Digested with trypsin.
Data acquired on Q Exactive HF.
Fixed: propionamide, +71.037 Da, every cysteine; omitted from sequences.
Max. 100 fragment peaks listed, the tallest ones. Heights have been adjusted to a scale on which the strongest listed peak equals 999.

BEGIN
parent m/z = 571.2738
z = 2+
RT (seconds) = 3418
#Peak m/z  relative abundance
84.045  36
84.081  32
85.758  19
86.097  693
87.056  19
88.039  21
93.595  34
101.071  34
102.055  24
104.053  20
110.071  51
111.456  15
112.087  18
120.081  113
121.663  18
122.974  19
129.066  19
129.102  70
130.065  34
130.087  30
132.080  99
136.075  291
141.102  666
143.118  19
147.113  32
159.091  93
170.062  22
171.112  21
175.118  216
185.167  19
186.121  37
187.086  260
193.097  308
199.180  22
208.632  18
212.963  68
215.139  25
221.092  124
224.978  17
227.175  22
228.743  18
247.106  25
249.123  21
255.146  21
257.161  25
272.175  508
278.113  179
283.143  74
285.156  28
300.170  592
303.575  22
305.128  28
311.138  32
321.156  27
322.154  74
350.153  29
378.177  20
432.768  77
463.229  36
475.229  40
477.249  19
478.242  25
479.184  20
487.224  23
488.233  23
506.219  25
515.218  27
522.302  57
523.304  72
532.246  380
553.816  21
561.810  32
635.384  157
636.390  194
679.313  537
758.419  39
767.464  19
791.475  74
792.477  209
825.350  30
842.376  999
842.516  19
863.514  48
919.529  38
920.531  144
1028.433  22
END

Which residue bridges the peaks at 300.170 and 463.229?
The residue matching the gap of 163.059 is tyrosine (Y), residue mass 163.063.

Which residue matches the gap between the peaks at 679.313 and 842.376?
The match is tyrosine (Y): gap 163.063, residue mass 163.063.

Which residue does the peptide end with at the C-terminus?
R, that is, arginine.

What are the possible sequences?
* LWYFGGNER - firm

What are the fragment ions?
175.12 is y1; 475.23 is y4; 532.25 is y5; 679.31 is y6; 842.38 is y7; 300.17 is b2; 463.23 is b3; 515.22 is y5-NH3; 825.35 is y7-NH3; 506.22 is y8-NH3^2; 272.18 is a2; 283.14 is internal YF-CO; 311.14 is internal YF; 84.05 is Imm-E-H2O; 86.10 is Imm-L/I; 87.06 is Imm-N; 102.06 is Imm-E; 112.09 is Imm-R-NH3; 120.08 is Imm-F; 136.08 is Imm-Y; 159.09 is Imm-W
Likely also present: GYGAGVITVFR, 2+, precursor 570.32. Ions: 221.09 is b2; 278.11 is b3; 522.30 is y4; 635.38 is y5; 791.48 is y7; 919.53 is y9